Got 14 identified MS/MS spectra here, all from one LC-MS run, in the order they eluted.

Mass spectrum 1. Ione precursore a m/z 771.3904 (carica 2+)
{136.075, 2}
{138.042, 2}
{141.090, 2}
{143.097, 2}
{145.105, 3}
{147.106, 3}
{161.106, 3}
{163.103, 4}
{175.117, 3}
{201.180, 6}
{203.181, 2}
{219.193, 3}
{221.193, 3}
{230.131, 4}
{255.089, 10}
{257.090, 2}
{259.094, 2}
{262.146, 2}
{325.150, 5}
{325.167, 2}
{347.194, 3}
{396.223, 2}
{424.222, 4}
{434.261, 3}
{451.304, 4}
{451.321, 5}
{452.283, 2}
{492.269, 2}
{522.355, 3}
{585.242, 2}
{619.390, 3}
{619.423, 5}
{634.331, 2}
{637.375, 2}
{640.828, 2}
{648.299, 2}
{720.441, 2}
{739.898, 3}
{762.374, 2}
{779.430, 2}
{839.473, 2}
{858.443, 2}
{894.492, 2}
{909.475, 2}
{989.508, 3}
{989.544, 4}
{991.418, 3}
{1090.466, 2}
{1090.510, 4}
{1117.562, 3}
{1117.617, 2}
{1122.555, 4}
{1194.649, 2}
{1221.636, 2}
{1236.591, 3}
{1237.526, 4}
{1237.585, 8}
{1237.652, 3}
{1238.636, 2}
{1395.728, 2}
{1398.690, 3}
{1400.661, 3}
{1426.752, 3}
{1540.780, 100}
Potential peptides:
1) (+304.21)-FVEVDEEQSR (prob. 90%)
Modified residues: an iTRAQ 8-plex tag on the N-terminus | Cleavages seen: 5 of 9
Labelled peaks:
175.117: y1
262.146: y2
452.283: b1
648.299: y5
762.374: prec-H2O++
894.492: b5
991.418: y8
1090.510: y9

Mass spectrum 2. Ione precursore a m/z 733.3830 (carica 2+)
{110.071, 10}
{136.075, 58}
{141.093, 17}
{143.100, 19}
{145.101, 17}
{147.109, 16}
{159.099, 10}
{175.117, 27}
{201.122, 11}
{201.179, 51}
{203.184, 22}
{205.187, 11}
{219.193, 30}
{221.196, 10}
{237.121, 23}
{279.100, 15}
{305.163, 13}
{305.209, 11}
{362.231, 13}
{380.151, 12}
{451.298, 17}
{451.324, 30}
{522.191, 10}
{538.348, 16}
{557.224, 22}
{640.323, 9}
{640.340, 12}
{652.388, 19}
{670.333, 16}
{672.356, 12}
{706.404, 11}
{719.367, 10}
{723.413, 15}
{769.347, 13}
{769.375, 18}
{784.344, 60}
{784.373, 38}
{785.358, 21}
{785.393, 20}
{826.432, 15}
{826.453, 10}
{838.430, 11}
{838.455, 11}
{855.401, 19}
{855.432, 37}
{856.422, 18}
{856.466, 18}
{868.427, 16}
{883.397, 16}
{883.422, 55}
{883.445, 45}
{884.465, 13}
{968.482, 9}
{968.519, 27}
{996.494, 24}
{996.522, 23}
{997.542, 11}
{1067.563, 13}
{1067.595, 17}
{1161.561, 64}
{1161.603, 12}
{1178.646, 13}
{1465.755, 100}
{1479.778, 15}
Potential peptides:
1) (+304.21)-GYDEVYLFR (prob. 90%)
Modified residues: an iTRAQ 8-plex tag on the N-terminus | Cleavages seen: 5 of 8
Labelled peaks:
136.075: imm(Y)
175.117: y1
305.163: y2-NH3
305.209: cleaved tag
362.231: b1
640.323: b3
769.375: b4
826.453: y6
868.427: b5
1465.755: prec

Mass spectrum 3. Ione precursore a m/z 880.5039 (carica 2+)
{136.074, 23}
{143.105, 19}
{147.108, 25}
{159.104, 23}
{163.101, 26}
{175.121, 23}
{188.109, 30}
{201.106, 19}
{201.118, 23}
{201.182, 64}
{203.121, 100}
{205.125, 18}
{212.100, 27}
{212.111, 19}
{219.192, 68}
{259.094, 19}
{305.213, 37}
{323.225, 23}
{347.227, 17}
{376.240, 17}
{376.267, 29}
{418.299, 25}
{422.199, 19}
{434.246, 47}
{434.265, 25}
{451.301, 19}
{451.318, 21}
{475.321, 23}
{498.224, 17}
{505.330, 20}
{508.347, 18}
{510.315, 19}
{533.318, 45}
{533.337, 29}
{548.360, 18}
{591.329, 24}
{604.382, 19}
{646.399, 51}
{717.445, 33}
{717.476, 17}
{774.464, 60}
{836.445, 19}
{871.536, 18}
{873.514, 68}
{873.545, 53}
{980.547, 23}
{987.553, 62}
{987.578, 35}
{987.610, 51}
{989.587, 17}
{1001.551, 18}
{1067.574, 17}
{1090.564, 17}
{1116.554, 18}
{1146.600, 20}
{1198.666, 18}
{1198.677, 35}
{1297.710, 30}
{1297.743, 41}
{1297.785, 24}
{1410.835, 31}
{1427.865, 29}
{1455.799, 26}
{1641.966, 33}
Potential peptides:
1) (+304.21)-AVDYLNSLEK(+304.21) (prob. 90%)
Modified residues: an iTRAQ 8-plex tag on the N-terminus and an iTRAQ 8-plex tag on K10 | Cleavages seen: 4 of 9
Labelled peaks:
136.074: imm(Y)
305.213: cleaved tag
451.318: y1
475.321: b2
980.547: b6
989.587: y6-H2O
1067.574: b7

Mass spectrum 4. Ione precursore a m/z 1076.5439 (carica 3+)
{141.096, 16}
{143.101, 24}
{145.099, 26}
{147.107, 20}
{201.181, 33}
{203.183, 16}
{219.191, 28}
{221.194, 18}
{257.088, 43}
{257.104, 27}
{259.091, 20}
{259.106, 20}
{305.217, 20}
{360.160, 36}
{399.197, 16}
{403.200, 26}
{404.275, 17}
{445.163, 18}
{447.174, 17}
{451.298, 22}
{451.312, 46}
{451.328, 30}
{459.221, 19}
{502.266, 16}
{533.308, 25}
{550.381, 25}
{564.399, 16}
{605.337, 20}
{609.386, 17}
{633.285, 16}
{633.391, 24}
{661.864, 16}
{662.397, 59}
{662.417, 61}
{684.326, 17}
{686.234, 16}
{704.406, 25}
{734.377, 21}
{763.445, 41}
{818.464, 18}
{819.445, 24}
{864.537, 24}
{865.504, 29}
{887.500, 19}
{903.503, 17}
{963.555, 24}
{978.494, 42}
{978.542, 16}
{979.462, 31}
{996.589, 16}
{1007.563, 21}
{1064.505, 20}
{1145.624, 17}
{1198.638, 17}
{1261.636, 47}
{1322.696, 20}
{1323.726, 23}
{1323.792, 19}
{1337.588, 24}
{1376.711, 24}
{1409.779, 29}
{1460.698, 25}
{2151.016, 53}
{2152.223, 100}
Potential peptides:
1) (+304.21)-SLQANC(+57.02)PSVGGDTNLSPFDVTTPNK(+304.21) (prob. 90%)
Modified residues: an iTRAQ 8-plex tag on the N-terminus, carbamidomethylation on C6 and an iTRAQ 8-plex tag on K25 | Cleavages seen: 8 of 24
Labelled peaks:
451.312: y1
633.391: b3
661.864: y9++
662.417: y3
818.464: b5
978.494: b6
1261.636: b9
1409.779: y10

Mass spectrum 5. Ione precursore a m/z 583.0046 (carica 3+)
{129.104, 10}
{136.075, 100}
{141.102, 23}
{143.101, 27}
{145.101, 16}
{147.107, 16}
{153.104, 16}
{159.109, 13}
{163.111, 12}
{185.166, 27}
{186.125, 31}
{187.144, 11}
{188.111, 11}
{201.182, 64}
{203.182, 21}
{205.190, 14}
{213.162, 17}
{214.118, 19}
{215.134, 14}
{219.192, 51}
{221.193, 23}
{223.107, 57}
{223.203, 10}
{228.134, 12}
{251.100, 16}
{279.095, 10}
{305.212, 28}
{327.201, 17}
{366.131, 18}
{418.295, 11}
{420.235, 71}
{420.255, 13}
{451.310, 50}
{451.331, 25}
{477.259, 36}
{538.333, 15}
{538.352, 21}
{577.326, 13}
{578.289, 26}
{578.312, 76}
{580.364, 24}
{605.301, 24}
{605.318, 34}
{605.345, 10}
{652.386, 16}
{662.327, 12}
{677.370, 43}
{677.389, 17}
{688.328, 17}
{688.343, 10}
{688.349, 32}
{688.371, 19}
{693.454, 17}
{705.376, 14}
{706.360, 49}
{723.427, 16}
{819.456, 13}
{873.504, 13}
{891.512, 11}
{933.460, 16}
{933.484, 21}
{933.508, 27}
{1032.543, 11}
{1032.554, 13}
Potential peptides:
1) (+304.21)-SADVLTYLEK(+304.21) (prob. 95%)
Modified residues: an iTRAQ 8-plex tag on the N-terminus and an iTRAQ 8-plex tag on K10 | Cleavages seen: 6 of 9
Labelled peaks:
136.075: imm(Y)
305.212: cleaved tag
451.310: y1
577.326: prec-NH3+++
578.312: b3
580.364: y2
677.370: b4
693.454: y3
873.504: b6-H2O
891.512: b6

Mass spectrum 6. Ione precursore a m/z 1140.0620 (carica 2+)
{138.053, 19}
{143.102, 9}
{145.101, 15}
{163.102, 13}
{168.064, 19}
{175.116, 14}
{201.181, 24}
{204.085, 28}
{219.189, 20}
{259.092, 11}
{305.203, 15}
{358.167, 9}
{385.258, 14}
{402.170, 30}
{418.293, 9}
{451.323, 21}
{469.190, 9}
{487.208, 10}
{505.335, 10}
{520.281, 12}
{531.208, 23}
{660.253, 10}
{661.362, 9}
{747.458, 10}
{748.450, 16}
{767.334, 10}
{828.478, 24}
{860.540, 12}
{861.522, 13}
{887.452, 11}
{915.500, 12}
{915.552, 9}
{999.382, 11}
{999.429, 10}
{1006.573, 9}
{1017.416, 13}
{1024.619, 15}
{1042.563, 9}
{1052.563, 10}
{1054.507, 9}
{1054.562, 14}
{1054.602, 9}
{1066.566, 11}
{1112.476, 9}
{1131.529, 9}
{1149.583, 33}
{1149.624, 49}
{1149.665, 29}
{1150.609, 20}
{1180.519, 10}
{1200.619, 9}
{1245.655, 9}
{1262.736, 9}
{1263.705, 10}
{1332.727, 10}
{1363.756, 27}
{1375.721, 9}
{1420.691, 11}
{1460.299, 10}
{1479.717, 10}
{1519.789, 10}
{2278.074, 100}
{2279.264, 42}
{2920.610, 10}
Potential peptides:
1) (+42.01)-MDLEEQQTLPHSPFAQPIR (prob. 99%)
Modified residues: acetylation on the N-terminus | Cleavages seen: 11 of 18
Labelled peaks:
175.116: y1
385.258: y3
402.170: b3
531.208: b4
660.253: b5
828.478: y7
915.500: y8
1017.416: b8
1052.563: y9
1112.476: b9-H2O
1131.529: prec-NH3++
1149.624: y10
1245.655: y11-NH3
1363.756: y12

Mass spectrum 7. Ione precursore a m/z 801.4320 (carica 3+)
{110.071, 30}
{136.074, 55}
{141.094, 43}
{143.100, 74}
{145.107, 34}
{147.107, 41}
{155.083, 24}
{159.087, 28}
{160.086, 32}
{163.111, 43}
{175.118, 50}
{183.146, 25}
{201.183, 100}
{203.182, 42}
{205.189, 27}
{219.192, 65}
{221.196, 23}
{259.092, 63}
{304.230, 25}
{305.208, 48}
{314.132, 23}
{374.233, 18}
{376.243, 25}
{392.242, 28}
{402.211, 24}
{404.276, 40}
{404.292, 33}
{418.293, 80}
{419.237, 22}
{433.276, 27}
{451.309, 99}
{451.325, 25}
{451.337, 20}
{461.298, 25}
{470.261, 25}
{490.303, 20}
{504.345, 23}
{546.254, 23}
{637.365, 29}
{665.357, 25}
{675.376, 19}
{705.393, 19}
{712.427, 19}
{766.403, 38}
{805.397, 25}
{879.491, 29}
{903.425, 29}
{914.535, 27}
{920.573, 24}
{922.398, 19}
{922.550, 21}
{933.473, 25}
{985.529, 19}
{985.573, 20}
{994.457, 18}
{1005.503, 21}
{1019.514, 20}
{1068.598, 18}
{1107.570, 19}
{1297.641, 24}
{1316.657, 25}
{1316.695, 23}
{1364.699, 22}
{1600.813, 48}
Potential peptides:
1) (+304.21)-VGPEGGLATPLTTEAEGVPFR (prob. 90%)
Modified residues: an iTRAQ 8-plex tag on the N-terminus | Cleavages seen: 8 of 20
Labelled peaks:
175.118: y1
402.211: y3-NH3
404.276: b1
419.237: y3
461.298: b2
914.535: b7
985.573: b8
1005.503: y9
1068.598: b9-H2O
1316.695: y12

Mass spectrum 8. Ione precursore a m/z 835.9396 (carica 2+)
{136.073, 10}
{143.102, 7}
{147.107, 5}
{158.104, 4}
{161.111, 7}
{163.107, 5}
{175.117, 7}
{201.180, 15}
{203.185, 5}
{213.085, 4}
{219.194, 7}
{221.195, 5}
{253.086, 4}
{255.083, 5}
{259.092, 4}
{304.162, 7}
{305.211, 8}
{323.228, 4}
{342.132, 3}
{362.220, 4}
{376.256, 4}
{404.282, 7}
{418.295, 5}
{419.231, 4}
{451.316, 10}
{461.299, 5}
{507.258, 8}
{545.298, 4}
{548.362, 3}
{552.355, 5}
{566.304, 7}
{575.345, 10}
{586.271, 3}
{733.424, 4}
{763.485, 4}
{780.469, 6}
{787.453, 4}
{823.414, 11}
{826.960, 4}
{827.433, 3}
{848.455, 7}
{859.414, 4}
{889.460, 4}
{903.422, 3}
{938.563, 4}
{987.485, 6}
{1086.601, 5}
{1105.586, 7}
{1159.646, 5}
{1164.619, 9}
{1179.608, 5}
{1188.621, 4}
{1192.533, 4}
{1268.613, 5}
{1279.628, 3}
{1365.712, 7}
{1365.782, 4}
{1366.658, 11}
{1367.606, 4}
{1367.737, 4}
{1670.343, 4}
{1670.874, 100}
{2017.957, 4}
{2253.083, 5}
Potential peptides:
1) (+304.21)-SDLLDQEFMLR (prob. 90%)
Modified residues: an iTRAQ 8-plex tag on the N-terminus | Cleavages seen: 6 of 10
Labelled peaks:
175.117: y1
305.211: cleaved tag
566.304: y4
733.424: b4
823.414: y6
827.433: prec-NH3++
848.455: b5
1105.586: b7
1164.619: y9
1279.628: y10
1366.658: b9-NH3

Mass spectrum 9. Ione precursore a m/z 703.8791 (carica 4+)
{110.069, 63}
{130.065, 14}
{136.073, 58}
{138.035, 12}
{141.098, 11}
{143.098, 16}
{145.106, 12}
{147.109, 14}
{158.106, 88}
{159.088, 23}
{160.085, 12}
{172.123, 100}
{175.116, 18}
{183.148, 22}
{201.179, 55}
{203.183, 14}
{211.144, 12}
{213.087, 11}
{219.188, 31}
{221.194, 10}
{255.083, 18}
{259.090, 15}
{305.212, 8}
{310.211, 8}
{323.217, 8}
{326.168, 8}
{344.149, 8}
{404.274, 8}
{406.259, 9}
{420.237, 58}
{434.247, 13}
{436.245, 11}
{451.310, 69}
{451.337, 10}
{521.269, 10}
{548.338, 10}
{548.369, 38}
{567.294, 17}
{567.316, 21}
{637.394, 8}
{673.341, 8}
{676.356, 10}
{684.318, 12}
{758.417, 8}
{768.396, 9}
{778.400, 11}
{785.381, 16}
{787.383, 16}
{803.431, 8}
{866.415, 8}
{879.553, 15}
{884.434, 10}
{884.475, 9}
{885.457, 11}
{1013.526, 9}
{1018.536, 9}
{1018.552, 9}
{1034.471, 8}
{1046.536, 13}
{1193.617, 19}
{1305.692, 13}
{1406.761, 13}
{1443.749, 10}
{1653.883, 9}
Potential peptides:
1) (+304.21)-DFHVGWFIHPIVYGEYPK(+304.21) (prob. 99%)
Modified residues: an iTRAQ 8-plex tag on the N-terminus and an iTRAQ 8-plex tag on K18 | Cleavages seen: 9 of 17
Labelled peaks:
110.069: imm(H)
136.073: imm(Y)
305.212: cleaved tag
310.211: internal PIV
420.237: b1
451.310: y1
548.369: y2
567.316: b2
803.431: b4
1018.536: a6
1046.536: b6
1193.617: b7
1406.761: prec++
1443.749: b9
1653.883: b11

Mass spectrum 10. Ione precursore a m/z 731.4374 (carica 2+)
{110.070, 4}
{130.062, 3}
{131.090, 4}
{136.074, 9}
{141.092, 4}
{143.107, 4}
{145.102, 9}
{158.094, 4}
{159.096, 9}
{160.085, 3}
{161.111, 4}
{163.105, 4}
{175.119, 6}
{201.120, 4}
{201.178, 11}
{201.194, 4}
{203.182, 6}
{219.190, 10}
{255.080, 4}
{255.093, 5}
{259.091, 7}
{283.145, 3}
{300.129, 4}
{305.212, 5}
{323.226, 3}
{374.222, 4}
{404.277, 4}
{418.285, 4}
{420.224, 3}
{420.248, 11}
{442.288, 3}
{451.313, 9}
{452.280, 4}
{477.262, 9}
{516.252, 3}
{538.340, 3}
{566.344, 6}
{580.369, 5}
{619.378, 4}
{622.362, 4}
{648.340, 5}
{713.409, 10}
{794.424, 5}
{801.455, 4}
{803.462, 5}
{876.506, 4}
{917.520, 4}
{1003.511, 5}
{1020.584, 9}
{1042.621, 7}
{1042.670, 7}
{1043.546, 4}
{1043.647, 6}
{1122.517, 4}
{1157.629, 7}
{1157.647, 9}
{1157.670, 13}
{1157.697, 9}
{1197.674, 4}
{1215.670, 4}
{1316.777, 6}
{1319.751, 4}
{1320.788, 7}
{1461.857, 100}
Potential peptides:
1) (+304.21)-DGGIFLLLGPR (prob. 90%)
Modified residues: an iTRAQ 8-plex tag on the N-terminus | Cleavages seen: 5 of 10
Labelled peaks:
158.094: y1-NH3
175.119: y1
477.262: b2
538.340: y5-NH3
794.424: b5
1020.584: b7
1042.621: y10
1461.857: prec

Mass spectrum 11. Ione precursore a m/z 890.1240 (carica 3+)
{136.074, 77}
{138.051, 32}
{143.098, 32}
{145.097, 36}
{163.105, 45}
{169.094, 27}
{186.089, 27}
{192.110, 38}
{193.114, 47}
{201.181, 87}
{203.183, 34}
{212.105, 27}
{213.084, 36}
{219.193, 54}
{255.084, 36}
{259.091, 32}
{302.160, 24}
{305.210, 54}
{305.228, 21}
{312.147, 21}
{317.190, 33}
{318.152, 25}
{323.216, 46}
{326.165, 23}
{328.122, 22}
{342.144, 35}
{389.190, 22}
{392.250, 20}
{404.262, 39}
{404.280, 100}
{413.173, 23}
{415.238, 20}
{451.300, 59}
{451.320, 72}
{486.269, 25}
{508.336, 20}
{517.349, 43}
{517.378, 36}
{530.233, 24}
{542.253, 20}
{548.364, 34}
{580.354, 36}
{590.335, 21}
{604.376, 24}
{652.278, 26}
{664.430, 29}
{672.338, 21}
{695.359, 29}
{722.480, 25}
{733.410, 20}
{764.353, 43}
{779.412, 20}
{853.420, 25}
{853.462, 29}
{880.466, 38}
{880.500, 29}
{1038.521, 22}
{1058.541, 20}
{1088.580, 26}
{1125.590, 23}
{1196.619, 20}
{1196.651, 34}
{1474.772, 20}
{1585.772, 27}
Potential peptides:
1) (+304.21)-VLFTDMNAYEVDLGTDEK(+304.21) (prob. 90%)
Modified residues: an iTRAQ 8-plex tag on the N-terminus and an iTRAQ 8-plex tag on K18 | Cleavages seen: 8 of 17
Labelled peaks:
136.074: imm(Y)
305.210: cleaved tag
404.280: b1
451.320: y1
580.354: y2
664.430: b3
779.412: y4-NH3
853.462: y5
880.500: b5
1125.590: b7
1196.619: b8

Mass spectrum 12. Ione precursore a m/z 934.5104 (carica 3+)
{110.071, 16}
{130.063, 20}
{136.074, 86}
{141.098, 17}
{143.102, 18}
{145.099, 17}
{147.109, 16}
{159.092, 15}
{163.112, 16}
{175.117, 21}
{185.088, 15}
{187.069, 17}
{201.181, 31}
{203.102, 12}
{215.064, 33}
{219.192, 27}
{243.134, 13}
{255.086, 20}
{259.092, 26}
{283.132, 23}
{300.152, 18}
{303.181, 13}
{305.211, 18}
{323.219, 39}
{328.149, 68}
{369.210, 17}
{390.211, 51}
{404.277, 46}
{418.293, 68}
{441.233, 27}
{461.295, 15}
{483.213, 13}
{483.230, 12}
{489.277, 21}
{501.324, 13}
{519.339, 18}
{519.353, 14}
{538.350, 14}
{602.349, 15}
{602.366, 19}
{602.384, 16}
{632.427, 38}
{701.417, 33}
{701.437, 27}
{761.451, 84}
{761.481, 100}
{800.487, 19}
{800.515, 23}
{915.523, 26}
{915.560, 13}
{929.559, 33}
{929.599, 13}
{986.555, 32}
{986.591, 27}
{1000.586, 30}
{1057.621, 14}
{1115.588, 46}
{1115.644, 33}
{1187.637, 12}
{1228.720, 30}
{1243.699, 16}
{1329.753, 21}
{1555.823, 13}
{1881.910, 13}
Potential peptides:
1) (+304.21)-LTLEPAAGGEQTTLEADVVLVSAGR (prob. 99%)
Modified residues: an iTRAQ 8-plex tag on the N-terminus | Cleavages seen: 19 of 24
Labelled peaks:
175.117: y1
303.181: y3
305.211: cleaved tag
390.211: y4
418.293: b1
441.233: internal TLEP
489.277: y5
501.324: b2-H2O
519.339: b2
602.366: y6
632.427: b3
701.437: y7
761.481: b4
800.487: y8
915.523: y9
929.559: b6
986.555: y10
1000.586: b7
1057.621: b8
1115.588: y11
1243.699: b10
1329.753: y13
1555.823: b13-H2O

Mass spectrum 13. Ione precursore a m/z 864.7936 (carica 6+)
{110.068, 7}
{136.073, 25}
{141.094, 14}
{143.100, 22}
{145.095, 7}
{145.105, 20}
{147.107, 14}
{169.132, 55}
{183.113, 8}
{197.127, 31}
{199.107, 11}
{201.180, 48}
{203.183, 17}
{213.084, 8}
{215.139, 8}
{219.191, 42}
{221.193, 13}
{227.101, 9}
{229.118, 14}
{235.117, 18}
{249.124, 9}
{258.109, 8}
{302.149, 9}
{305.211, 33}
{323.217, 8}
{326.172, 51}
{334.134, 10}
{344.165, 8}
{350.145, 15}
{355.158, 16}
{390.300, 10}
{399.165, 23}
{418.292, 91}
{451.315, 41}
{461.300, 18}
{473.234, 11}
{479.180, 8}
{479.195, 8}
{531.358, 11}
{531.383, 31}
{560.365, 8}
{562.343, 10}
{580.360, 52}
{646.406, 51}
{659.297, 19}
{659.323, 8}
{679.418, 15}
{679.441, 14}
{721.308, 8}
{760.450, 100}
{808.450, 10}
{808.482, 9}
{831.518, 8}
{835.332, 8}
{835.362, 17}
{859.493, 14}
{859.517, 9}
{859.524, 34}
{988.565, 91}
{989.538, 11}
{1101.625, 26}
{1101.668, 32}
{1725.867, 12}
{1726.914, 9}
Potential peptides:
1) (+304.21)-ILDNVELPVEFADVLVK(+304.21)PDETIEPHDELENPEQEVEK(+304.21) (prob. 90%)
Modified residues: an iTRAQ 8-plex tag on the N-terminus, an iTRAQ 8-plex tag on K17 and an iTRAQ 8-plex tag on K37 | Cleavages seen: 11 of 36
Labelled peaks:
110.068: imm(H)
305.211: cleaved tag
326.172: internal PVE
350.145: internal PHD
355.158: internal PEQ
390.300: a1
418.292: b1
451.315: y1
531.383: b2
562.343: y2-H2O
580.360: y2
646.406: b3
679.418: y3
721.308: internal PHDELE
760.450: b4
808.482: y4
831.518: a5
859.517: b5
988.565: b6
1101.625: b7

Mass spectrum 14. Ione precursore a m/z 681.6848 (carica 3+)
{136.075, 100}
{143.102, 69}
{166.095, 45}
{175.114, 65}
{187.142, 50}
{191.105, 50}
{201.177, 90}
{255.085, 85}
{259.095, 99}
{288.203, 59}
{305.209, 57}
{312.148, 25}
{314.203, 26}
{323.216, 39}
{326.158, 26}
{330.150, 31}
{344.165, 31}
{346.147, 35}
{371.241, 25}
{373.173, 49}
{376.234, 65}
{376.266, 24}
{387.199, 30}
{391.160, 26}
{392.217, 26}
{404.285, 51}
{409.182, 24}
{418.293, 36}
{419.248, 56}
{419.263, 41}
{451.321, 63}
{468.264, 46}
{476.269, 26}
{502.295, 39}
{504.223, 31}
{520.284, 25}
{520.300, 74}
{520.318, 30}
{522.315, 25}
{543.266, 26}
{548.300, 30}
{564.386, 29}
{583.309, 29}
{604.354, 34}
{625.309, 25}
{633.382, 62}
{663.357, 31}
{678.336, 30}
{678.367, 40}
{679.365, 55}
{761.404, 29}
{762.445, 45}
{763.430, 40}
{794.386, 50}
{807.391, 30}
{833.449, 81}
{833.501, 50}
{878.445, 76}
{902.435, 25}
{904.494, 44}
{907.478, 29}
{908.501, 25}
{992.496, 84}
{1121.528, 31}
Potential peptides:
1) (+304.21)-NTLEAAFNAEFNEIR (prob. 99%)
Modified residues: an iTRAQ 8-plex tag on the N-terminus | Cleavages seen: 10 of 14
Labelled peaks:
288.203: y2
391.160: internal EFN
419.248: b1
502.295: b2-H2O
520.300: b2
633.382: b3
678.367: y5
762.445: b4
807.391: y6
878.445: y7
904.494: b6
992.496: y8
1121.528: y9-H2O

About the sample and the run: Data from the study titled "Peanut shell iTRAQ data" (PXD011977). Taxon: Arachis hypogaea. Experimental condition: run type: fraction series; material: shell; extract: high-pH reversed-phase peptide fraction; itraq channels: mixed treatment conditions. The protein sample was treated with trypsin for digestion. Spectrometer: TripleTOF 5600.